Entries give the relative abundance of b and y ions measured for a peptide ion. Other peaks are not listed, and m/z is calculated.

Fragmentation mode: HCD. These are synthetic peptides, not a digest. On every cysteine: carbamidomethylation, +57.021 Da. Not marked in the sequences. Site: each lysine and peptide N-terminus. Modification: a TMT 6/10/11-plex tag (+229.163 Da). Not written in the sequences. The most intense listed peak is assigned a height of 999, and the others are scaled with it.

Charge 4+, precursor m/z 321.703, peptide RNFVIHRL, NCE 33
193.639 <170> b1++
213.135 <170> y3++
250.661 <999> b2++
288.203 <310> y2
324.195 <819> b3++
373.729 <240> b4++
386.271 <30> b1
425.262 <919> y3
430.271 <60> b5++
500.314 <40> b2
538.346 <250> y4
647.383 <100> b3
746.451 <60> b4

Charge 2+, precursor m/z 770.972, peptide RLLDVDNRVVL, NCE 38
132.102 <10> y1
231.170 <40> y2
386.271 <160> b1
471.285 <120> b6++
486.340 <20> y4
499.355 <20> b2
528.306 <20> b7++
600.383 <999> y5
606.357 <300> b8++
612.439 <40> b3
655.891 <100> b9++
705.425 <150> b10++
715.410 <20> y6
727.466 <490> b4
814.478 <340> y7
826.535 <20> b5
929.505 <40> y8
941.562 <539> b6
1042.589 <30> y9
1055.605 <20> b7
1155.673 <90> y10

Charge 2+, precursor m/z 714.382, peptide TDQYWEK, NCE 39
331.218 <200> b1
376.276 <629> y1
446.245 <999> b2
505.318 <330> y2
574.303 <390> b3
691.398 <250> y3
737.367 <260> b4
854.461 <70> y4
923.446 <70> b5
982.520 <60> y5
1052.489 <50> b6
1097.547 <30> y6

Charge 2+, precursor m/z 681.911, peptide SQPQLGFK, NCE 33
317.202 <440> b1
376.276 <310> y1
445.261 <999> b2
459.784 <60> y6++
523.344 <130> y2
542.314 <20> b3
580.366 <509> y3
670.372 <250> b4
693.450 <290> y4
783.456 <190> b5
821.508 <60> y5
840.478 <90> b6
918.561 <899> y6
987.546 <70> b7
1046.620 <40> y7

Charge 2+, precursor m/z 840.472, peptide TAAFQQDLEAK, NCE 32
331.218 <609> b1
376.276 <709> y1
402.255 <709> b2
447.313 <999> y2
473.292 <989> b3
576.355 <430> y3
620.361 <589> b4
689.440 <969> y4
748.419 <450> b5
804.466 <400> y5
876.478 <230> b6
932.525 <340> y6
991.505 <759> b7
1060.584 <290> y7
1104.589 <180> b8
1207.652 <300> y8
1233.631 <360> b9
1278.689 <210> y9
1304.668 <130> b10
1349.726 <210> y10

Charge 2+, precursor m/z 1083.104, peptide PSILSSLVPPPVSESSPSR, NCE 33
359.204 <40> y3
414.255 <70> b2
446.236 <30> y4
527.339 <180> b3
533.268 <70> y5
640.423 <190> b4
727.455 <120> b5
814.487 <150> b6
927.571 <360> b7
945.464 <30> y9
1026.640 <919> b8
1042.516 <60> y10
1139.569 <999> y11
1238.638 <130> y12
1351.722 <50> y13
1438.754 <50> y14
1525.786 <60> y15
1638.870 <30> y16

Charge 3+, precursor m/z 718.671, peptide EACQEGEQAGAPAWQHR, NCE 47
175.119 <729> y1
312.178 <270> y2
313.662 <20> y4++
349.180 <10> y5++
359.213 <869> b1
397.706 <70> y6++
430.250 <999> b2
440.236 <190> y3
590.281 <899> b3
626.316 <210> y4
697.353 <200> y5
718.339 <460> b4
794.406 <380> y6
847.382 <290> b5
865.443 <50> y7
904.403 <230> b6
922.464 <170> y8
993.501 <80> y9
1033.446 <120> b7
1121.560 <30> y10
1161.504 <20> b8